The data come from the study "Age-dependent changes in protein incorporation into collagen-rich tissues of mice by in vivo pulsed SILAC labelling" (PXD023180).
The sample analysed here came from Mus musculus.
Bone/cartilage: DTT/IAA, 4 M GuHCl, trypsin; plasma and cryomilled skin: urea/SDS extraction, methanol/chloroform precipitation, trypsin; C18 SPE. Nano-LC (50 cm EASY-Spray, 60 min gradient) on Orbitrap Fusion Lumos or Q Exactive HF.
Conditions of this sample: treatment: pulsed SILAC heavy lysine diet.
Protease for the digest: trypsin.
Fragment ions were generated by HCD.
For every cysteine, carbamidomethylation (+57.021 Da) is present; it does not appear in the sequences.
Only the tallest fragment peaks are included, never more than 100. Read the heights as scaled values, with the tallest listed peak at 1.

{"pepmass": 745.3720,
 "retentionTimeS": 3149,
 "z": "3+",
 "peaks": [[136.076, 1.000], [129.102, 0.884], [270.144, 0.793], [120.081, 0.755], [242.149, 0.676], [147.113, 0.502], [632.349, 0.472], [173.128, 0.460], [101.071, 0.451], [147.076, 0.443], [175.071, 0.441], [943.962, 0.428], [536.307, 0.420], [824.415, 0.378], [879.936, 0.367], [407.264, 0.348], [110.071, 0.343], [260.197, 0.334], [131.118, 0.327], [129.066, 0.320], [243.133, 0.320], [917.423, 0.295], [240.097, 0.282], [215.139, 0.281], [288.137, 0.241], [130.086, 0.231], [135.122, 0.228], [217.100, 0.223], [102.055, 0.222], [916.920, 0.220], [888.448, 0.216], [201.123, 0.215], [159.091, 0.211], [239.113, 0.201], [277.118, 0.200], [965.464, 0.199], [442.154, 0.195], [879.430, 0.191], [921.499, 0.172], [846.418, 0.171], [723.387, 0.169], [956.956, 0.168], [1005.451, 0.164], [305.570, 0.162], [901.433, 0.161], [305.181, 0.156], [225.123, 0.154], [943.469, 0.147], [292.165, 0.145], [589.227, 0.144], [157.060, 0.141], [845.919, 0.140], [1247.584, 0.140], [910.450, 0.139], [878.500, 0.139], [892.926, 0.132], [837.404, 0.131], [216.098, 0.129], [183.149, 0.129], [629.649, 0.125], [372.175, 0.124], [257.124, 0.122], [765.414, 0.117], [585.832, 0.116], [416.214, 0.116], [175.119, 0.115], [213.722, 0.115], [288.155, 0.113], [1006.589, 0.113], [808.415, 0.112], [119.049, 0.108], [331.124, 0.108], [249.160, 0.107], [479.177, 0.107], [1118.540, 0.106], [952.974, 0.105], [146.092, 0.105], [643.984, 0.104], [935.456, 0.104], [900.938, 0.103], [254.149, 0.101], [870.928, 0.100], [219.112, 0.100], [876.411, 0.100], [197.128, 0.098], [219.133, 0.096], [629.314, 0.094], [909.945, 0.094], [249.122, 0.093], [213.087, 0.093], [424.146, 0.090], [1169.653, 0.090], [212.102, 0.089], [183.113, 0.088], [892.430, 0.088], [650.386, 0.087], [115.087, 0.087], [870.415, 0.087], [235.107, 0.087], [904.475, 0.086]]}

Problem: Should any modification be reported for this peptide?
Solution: Yes, this peptide carries citrullination on R14.

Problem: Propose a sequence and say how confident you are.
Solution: SSLQQSDFEYKLDR[Deamidated]EFLK
Certainty: strong

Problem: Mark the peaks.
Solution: 147.113: y1, 260.197: y2, 407.264: y3, 536.307: y4, 808.415: y6, 921.499: y7, 845.919: y13^2, 909.945: y14^2, 175.071: b2, 288.155: b3, 416.214: b4, 129.102: y1-H2O, 130.086: y1-NH3, 904.475: y7-NH3, 837.404: y13-NH3^2, 900.938: y14-H2O^2, 901.433: y14-NH3^2, 965.464: y15-NH3^2, 157.060: b2-H2O, 270.144: b3-H2O, 147.076: a2, 331.124: int(QSD), 479.177: int(SDFE), 101.071: imm(Q), 102.055: imm(E), 120.081: imm(F), 136.076: imm(Y), 846.418: y13^2 iso1, 910.450: y14^2 iso1

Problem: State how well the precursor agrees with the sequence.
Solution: Error +1.7 ppm vs. calculated m/z 745.3707.